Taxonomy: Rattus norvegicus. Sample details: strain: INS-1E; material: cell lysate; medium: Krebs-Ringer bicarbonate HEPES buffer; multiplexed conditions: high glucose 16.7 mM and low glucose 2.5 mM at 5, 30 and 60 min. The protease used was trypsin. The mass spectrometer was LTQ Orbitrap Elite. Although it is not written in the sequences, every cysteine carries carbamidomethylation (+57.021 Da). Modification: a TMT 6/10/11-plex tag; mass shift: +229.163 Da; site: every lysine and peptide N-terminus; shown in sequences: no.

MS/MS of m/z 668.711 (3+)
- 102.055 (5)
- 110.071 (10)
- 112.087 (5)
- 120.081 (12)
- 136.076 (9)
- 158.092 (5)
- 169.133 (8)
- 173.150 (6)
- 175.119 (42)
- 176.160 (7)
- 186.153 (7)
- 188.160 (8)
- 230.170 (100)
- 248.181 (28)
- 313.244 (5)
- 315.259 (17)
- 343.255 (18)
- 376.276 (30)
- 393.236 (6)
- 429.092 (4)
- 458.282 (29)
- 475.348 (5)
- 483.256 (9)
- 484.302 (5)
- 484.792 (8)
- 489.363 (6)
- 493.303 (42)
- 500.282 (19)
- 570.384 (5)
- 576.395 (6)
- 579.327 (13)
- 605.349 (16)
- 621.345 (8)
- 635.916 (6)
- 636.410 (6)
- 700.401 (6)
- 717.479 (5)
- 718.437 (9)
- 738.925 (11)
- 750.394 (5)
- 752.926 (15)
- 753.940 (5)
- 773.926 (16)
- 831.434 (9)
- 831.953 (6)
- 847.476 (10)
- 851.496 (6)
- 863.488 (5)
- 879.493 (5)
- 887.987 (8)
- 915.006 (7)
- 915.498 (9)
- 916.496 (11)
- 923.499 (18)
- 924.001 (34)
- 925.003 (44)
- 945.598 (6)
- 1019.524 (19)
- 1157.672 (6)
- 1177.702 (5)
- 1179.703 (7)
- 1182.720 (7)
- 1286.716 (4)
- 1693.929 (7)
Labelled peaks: 175.119 (y1 +R), 500.282 (y4 +PVE), 493.303 (y6 2+ +QK), 579.327 (y8 2+ +GD), 773.926 (y11 2+ +FLE), 831.434 (y12 2+ +D), 343.255 (b1 +L), 458.282 (b2 +D), 605.349 (b3 +F), 718.437 (b4 +L), 847.476 (b5 +E), 1019.524 (b7 +GD), 752.926 (b9 2+ +QK), 915.498 (b12 2+ +PVE), 158.092 (y1-NH3), 483.256 (y4-NH3), 484.302 (y6-H2O 2+), 484.792 (y6-NH3 2+), 315.259 (a1), 102.055 (E immonium), 112.087 (R-NH3 immonium), 120.081 (F immonium), 230.170 (whole tag)
Leading candidate: LDFLEGDQKPVER (prob. 99%)
Molecular formula: C84[13C]8H148N20[15N]2O27
Explained intensity: 53%
Backbone bonds with an ion: 8 of 12
Observed mass: 2003.111 Da